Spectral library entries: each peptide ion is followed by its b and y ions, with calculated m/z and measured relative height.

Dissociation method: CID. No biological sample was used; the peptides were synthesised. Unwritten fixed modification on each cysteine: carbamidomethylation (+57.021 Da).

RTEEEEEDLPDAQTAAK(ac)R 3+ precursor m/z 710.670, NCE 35
<345.224, 70> [y(2)]
<358.706, 20> [y(6)^2+]
<387.199, 10> [b(3)]
<394.225, 10> [y(7)^2+]
<416.262, 210> [y(3)]
<452.188, 20> [b(7)^2+]
<487.299, 240> [y(4)]
<500.265, 999> [y(9)^2+]
<509.702, 140> [b(8)^2+]
<516.241, 20> [b(4)]
<556.807, 60> [y(10)^2+]
<566.244, 240> [b(9)^2+]
<588.346, 270> [y(5)]
<614.770, 60> [b(10)^2+]
<645.284, 20> [b(5)]
<672.284, 20> [b(11)^2+]
<678.841, 50> [y(12)^2+]
<716.405, 60> [y(6)]
<771.831, 200> [b(13)^2+]
<774.326, 40> [b(6)]
<787.442, 50> [y(7)]
<822.355, 280> [b(14)^2+]
<857.874, 250> [b(15)^2+]
<893.392, 90> [b(16)^2+]
<902.469, 50> [y(8)]
<903.369, 40> [b(7)]
<978.445, 280> [b(17)^2+]
<999.522, 519> [y(9)]
<1018.396, 300> [b(8)]
<1131.480, 729> [b(9)]
<1343.560, 20> [b(11)]
<1414.597, 20> [b(12)]

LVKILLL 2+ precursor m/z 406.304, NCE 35
<132.102, 230> [y(1)]
<213.160, 50> [b(2)]
<245.186, 200> [y(2)]
<284.215, 20> [b(5)^2+]
<300.228, 50> [y(5)^2+]
<340.757, 250> [b(6)^2+]
<341.255, 240> [b(3)]
<349.762, 260> [y(6)^2+]
<358.270, 130> [y(3)]
<454.339, 150> [b(4)]
<471.354, 80> [y(4)]
<567.423, 320> [b(5)]
<599.449, 80> [y(5)]
<680.507, 999> [b(6)]
<698.517, 50> [y(6)]

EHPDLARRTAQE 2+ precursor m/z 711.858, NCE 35
<267.109, 20> [b(2)]
<472.767, 150> [y(8)^2+]
<479.188, 80> [b(4)]
<530.281, 40> [y(9)^2+]
<574.302, 80> [b(10)^2+]
<578.807, 140> [y(10)^2+]
<592.273, 10> [b(5)]
<604.305, 30> [y(5)]
<638.331, 190> [b(11)^2+]
<647.337, 999> [y(11)^2+]
<663.310, 90> [b(6)]
<819.411, 10> [b(7)]
<831.443, 10> [y(7)]
<944.527, 160> [y(8)]
<1059.554, 20> [y(9)]
<1156.607, 10> [y(10)]

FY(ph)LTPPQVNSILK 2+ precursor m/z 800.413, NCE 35
<391.105, 110> [b(2)]
<498.298, 10> [y(9)^2+]
<504.189, 130> [b(3)]
<574.356, 30> [y(5)]
<605.237, 460> [b(4)]
<673.424, 20> [y(6)]
<702.290, 10> [b(5)]
<898.536, 40> [y(8)]
<995.588, 999> [y(9)]
<1026.470, 20> [b(8)]
<1096.636, 100> [y(10)]
<1209.720, 60> [y(11)]
<1453.713, 20> [b(12)]

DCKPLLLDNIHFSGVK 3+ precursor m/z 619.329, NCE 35
<276.065, 128> [b(2)]
<337.685, 85> [y(6)^2+]
<390.235, 64> [y(4)]
<394.227, 21> [y(7)^2+]
<404.160, 21> [b(3)]
<451.248, 149> [y(8)^2+]
<478.250, 43> [b(8)^2+]
<508.762, 43> [y(9)^2+]
<535.271, 43> [b(9)^2+]
<537.303, 149> [y(5)]
<565.304, 128> [y(10)^2+]
<591.813, 64> [b(10)^2+]
<660.342, 85> [b(11)^2+]
<674.362, 361> [y(6)]
<678.388, 43> [y(12)^2+]
<726.914, 893> [y(13)^2+]
<727.381, 999> [b(6)]
<733.877, 21> [b(12)^2+]
<787.446, 64> [y(7)]
<790.962, 234> [y(14)^2+]
<805.903, 43> [b(14)^2+]
<840.465, 43> [b(7)]
<855.438, 170> [b(15)^2+]
<901.489, 85> [y(8)]
<955.492, 64> [b(8)]
<1016.516, 128> [y(9)]
<1069.535, 64> [b(9)]
<1129.600, 64> [y(10)]
<1242.684, 21> [y(11)]

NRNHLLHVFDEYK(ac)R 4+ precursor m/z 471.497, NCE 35
<136.079, 20> [b(2)^2+]
<173.116, 10> [y(2)^2+]
<175.119, 60> [y(1)]
<251.457, 30> [y(5)^3+]
<254.648, 110> [y(3)^2+]
<261.630, 110> [b(4)^2+]
<271.151, 10> [b(2)]
<295.832, 30> [b(7)^3+]
<300.480, 150> [y(6)^3+]
<318.172, 130> [b(5)^2+]
<319.169, 30> [y(4)^2+]
<328.854, 90> [b(8)^3+]
<345.224, 320> [y(2)]
<374.714, 30> [b(6)^2+]
<376.682, 60> [y(5)^2+]
<377.877, 220> [b(9)^3+]
<385.194, 30> [b(3)]
<416.220, 949> [b(10)^3+]
<416.884, 50> [y(9)^3+]
<443.244, 999> [b(7)^2+]
<450.217, 400> [y(6)^2+]
<454.579, 50> [y(10)^3+]
<459.234, 599> [b(11)^3+]
<492.778, 749> [b(8)^2+]
<499.751, 80> [y(7)^2+]
<508.288, 549> [y(3)]
<513.588, 40> [b(12)^3+]
<522.253, 140> [b(4)]
<538.279, 10> [y(12)^3+]
<566.312, 150> [b(9)^2+]
<568.280, 50> [y(8)^2+]
<570.290, 20> [b(13)^3+]
<590.313, 10> [y(13)^3+]
<623.826, 320> [b(10)^2+]
<624.822, 390> [y(9)^2+]
<635.337, 20> [b(5)]
<637.330, 290> [y(4)]
<681.364, 220> [y(10)^2+]
<688.347, 500> [b(11)^2+]
<748.421, 70> [b(6)]
<752.357, 539> [y(5)]
<769.879, 40> [b(12)^2+]
<899.426, 80> [y(6)]
<998.494, 10> [y(7)]